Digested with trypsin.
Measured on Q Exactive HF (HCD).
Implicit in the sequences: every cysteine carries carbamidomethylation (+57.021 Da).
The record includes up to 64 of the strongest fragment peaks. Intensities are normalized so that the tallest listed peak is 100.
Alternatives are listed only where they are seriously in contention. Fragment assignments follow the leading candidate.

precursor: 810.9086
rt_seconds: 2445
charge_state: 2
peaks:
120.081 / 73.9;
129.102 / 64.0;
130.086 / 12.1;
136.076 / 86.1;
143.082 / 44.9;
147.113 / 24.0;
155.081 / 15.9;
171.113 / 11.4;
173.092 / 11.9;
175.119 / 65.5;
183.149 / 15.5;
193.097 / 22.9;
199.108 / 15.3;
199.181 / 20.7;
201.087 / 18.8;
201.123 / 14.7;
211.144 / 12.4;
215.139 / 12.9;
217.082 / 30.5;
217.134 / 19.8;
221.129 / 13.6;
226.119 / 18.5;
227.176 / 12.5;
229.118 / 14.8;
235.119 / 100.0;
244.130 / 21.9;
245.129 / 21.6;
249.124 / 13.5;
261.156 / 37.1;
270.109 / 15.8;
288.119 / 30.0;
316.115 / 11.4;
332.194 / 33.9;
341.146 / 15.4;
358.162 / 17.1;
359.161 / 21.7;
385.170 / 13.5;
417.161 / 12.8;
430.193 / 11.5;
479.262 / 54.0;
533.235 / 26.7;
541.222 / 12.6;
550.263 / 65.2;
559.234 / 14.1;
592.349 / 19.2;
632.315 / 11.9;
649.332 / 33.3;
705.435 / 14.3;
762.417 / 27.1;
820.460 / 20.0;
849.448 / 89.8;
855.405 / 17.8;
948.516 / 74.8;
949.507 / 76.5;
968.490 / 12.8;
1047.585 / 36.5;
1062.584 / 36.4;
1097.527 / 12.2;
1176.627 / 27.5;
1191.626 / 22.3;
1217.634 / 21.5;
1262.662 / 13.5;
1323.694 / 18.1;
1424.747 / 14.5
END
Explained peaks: 147.113 (y1) | 261.156 (y2) | 332.194 (y3) | 479.262 (y4) | 592.349 (y5) | 705.435 (y6) | 820.460 (y7) | 949.507 (y8) | 1062.584 (y9) | 1191.626 (y10) | 1262.662 (y11) | 143.082 (b2) | 244.130 (b3) | 359.161 (b4) | 430.193 (b5) | 559.234 (b6) | 129.102 (y1-H2O) | 130.086 (y1-NH3) | 226.119 (b3-H2O) | 341.146 (b4-H2O) | 541.222 (b6-H2O) | 270.109 (int ATD-H2O) | 288.119 (int ATD) | 316.115 (int DAE) | 358.162 (int IED) | 417.161 (int TDAE) | 120.081 (immonium F)
Rank 1: AATDAEIEDLLFANK
Confidence in the match: 99%
PTMs: none | Elemental formula: C71H113N17O26 | Precursor mass error: -1.0 ppm | Matched intensity: 42% | Backbone bonds with an ion: 13 of 14 | Order taken from the database: none